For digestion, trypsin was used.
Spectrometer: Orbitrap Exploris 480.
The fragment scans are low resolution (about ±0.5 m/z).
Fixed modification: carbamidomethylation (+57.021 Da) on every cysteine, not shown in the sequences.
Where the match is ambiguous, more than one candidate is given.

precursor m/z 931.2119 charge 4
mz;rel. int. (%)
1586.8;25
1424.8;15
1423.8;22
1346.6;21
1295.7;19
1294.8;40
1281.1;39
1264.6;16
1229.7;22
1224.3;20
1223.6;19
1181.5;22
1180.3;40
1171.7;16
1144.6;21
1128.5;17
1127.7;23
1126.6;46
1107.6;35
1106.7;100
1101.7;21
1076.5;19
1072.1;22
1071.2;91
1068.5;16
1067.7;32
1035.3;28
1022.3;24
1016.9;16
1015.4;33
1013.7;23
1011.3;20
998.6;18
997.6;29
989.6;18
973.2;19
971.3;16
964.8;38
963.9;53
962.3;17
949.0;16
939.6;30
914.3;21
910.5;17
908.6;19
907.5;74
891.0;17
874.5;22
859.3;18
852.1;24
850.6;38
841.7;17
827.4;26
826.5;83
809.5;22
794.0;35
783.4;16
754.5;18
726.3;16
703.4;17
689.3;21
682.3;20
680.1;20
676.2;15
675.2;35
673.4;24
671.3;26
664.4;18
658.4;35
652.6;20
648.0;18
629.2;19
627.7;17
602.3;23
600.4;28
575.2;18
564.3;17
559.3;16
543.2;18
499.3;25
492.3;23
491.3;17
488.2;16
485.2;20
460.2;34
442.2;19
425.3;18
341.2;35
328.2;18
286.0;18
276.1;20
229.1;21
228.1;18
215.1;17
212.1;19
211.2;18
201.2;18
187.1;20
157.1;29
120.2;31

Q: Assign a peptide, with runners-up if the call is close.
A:
#1 ALCDNTPNEFNSFADVLNLYEGGIKLPEGPWLK [0.99]

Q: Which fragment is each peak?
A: immonium F at 120.2 | a2 at 157.1 | b4-H2O at 442.2 | b4 at 460.2 | y4 at 543.2 | y5 at 600.4 | y12^2 at 648.0 | b6 at 675.2 | b6 13C at 676.2 | y14^2 at 794.0 | y7 at 826.5 | y7 13C at 827.4 | y15^2 at 850.6 | y16^2 at 907.5 | y8 at 939.6 | y17^2 at 963.9 | y18^2 at 1013.7 | b9 at 1015.4 | y9 at 1067.7 | y19^2 at 1071.2 | y20^2 at 1106.7 | y30^3 at 1126.6 | y21^2 at 1180.3 | y23^2 at 1281.1 | y12 at 1294.8 | y12 13C at 1295.7 | y13 at 1423.8 | y13 13C at 1424.8 | y14 at 1586.8